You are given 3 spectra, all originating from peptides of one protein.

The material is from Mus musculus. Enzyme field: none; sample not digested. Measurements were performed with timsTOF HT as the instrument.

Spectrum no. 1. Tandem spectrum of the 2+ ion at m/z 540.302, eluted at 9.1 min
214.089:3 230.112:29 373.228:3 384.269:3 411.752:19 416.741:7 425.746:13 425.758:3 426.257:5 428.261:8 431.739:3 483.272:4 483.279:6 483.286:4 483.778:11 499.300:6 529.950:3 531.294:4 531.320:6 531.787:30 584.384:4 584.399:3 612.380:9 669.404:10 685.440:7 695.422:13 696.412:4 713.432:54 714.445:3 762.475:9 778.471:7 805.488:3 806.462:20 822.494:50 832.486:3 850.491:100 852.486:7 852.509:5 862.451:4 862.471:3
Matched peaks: y2 +PN (230.112); b4 (428.261); b5 +A (499.300); b6 +I (612.380); b7 +T (713.432); b8 +H (850.491); b8++ (425.746); y8-NH3 (862.451); b7-H2O (695.422); b7-NH3 (696.412); b8-H2O (832.486); b8-H2O++ (416.741); a6 (584.384); a8 (822.494); precursor-H2O++ (531.294); precursor-NH3++ (531.787)
Proposed peptide: SIARAITHPN (0.99)

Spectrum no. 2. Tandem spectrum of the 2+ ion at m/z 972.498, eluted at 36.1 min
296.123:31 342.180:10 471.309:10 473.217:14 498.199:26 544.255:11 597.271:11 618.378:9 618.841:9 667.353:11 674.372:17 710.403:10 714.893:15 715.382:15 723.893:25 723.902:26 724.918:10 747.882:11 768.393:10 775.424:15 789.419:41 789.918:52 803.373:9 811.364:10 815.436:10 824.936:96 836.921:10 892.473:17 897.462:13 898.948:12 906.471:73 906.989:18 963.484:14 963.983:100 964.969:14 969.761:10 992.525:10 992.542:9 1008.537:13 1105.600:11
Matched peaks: y2 +YN (296.123); y4 +MA (498.199); y5 +V (597.271); b4 (471.309); b5 +F (618.378); b8 +STW (992.525); b9 +I (1105.600); b11++ +NQ (674.372); b12++ +V (723.893); b13++ +M (789.419); b14++ +A (824.936); b15++ +Y (906.471); b12-H2O++ (714.893); b12-NH3++ (715.382); b15-H2O++ (897.462); precursor-H2O++ (963.484); precursor-NH3++ (963.983); internal NQV (342.180); internal NQVM (473.217); b13++ 13C (789.918)
Proposed peptide: RVSKFSTWINQVMAYN (0.99)

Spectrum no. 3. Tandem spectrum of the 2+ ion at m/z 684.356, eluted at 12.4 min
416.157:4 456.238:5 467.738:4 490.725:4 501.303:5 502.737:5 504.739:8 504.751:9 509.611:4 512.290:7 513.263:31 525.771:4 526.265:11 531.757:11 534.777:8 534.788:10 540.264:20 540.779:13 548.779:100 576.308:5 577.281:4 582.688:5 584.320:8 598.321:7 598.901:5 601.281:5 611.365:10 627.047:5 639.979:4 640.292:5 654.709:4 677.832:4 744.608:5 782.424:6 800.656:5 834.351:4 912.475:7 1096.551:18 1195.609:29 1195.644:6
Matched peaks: b4 (512.290); b5 +V (611.365); b7 +NG (782.424); b8++ +E (456.238); b9++ +N (513.263); b10 +A (1096.551); b10++ (548.779); b11 +V (1195.609); b11++ (598.321); b9-NH3++ (504.751); b10-NH3++ (540.264)
Proposed peptide: NQRIVNGENAVPG (0.99)

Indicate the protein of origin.
Chymopasin (Ctrl, Q9ER05).

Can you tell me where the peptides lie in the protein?
NQRIVNGENAVPG (31-43), SIARAITHPN (103-112), RVSKFSTWINQVMAYN (249-264).

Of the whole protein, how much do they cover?
Out of 264 residues, 39; that is 15%.